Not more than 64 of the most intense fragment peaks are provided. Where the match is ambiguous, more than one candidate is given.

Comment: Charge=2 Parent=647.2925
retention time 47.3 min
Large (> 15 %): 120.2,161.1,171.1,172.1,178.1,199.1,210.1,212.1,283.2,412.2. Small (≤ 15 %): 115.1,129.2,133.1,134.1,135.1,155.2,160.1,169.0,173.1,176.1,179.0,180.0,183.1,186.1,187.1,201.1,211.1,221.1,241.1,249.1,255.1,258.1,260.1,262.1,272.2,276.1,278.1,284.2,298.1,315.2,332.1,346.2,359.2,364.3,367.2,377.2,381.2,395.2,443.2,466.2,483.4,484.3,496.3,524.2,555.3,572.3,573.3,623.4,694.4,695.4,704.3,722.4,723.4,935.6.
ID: VVFTDC(cam)PGQEAA (prob. 60%); else something else (prob. 40%)
Peak assignments: y2 (161.1), y6 (572.3), b2 (199.1), b3 (346.2), b6 (722.4), y3-H2O (272.2), y6-NH3 (555.3), b6-H2O (704.3), a2 (171.1), a6 (694.4), immonium F (120.2), y6 isotope (573.3), b6 isotope (723.4)

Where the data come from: Peptides were generated by digestion with trypsin. The data were collected using HCD fragmentation. MS2 resolution: low (0.5 m/z tolerance).